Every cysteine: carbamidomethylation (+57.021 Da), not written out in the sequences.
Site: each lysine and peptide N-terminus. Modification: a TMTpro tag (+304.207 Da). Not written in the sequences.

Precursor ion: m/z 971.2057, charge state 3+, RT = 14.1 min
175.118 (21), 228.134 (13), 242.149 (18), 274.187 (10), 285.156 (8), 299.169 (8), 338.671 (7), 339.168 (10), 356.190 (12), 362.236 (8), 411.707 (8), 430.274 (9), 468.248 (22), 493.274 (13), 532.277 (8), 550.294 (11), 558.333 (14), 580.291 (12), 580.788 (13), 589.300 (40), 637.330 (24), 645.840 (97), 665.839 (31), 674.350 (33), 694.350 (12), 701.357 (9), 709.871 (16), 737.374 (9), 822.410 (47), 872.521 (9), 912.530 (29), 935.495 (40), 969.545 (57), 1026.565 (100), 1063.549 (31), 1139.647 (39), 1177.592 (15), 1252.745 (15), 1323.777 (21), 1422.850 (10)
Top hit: GMGSGQLQNLGAAVAILGGPGTVQGVVR (confidence 0.99)
Modified residues: only the fixed ones
Elemental formula: C119[13C]7H216N36[15N]2O38S
Matched intensity: 65%
Backbone bonds with an ion: 20 of 27
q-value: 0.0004
Stretches of unproven order: L10-A13, P20-V23, G25-V26
Identified fragments: 175.118 y1; 274.187 y2; 430.274 y4; 558.333 y5; 912.530 y9; 969.545 y10; 1026.565 y11; 1139.647 y12; 1252.745 y13; 1323.777 y14; 1422.850 y15; 362.236 b1; 493.274 b2; 550.294 b3; 637.330 b4; 694.350 b5; 822.410 b6; 935.495 b7; 1063.549 b8; 1177.592 b9; 532.277 b3-H2O; 228.134 NL internal; 242.149 QL internal; 285.156 NLG internal; 299.169 GQL internal; 356.190 LQN internal

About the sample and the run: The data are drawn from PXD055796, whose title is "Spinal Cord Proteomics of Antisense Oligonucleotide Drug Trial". The material is from Homo sapiens. Sample details: run type: fraction series; material: spinal cord tissue; extract: high-pH reversed-phase peptide fraction; fraction: 28. Enzyme: trypsin. Acquisition: HCD on Orbitrap Astral.